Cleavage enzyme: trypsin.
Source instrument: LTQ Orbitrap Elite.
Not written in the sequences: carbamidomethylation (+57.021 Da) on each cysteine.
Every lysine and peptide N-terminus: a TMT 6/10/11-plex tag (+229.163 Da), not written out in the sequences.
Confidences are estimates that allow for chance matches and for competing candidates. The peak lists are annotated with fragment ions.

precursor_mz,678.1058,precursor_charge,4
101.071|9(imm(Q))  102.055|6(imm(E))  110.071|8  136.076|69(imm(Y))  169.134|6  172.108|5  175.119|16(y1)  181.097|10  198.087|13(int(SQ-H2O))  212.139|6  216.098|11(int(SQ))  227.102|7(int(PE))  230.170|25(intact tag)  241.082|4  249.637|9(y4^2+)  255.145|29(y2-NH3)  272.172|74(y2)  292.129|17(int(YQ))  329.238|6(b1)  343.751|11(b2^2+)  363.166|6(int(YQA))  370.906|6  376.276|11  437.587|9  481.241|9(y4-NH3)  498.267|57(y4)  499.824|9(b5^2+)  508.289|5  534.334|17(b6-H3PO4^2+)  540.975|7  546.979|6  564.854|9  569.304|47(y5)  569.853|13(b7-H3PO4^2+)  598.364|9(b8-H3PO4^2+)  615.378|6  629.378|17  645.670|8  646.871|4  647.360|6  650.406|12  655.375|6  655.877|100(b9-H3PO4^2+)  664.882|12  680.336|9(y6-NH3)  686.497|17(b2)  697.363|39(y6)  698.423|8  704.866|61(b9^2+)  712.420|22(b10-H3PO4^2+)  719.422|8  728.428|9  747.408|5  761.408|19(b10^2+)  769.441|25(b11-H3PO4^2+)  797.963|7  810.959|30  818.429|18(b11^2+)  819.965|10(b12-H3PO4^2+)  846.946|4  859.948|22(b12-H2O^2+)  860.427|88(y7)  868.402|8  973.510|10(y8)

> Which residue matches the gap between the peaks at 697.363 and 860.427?
Between the peaks lies a gap of 163.064, matching tyrosine (Y), for which the residue mass is 163.063.

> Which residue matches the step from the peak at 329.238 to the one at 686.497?
The two peaks differ by 357.259; this matches lysine (K) with a TMT 6/10/11-plex tag, residue mass 357.258.

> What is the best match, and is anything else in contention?
#1 VKPSQS[Phospho]AGDINTIYQAPEPR | 0.85
#2 VKPS[Phospho]QSAGDINTIYQAPEPR | 0.15
Same sequence; the site is what is uncertain.

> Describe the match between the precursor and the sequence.
m/z (calc) = 678.1058; error = 0.0 ppm.

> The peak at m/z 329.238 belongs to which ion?
m/z 329.238 represents b1, namely the first residue (V), charge 1+.

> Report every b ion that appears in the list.
b1, b2, b5, b9, b10 and b11.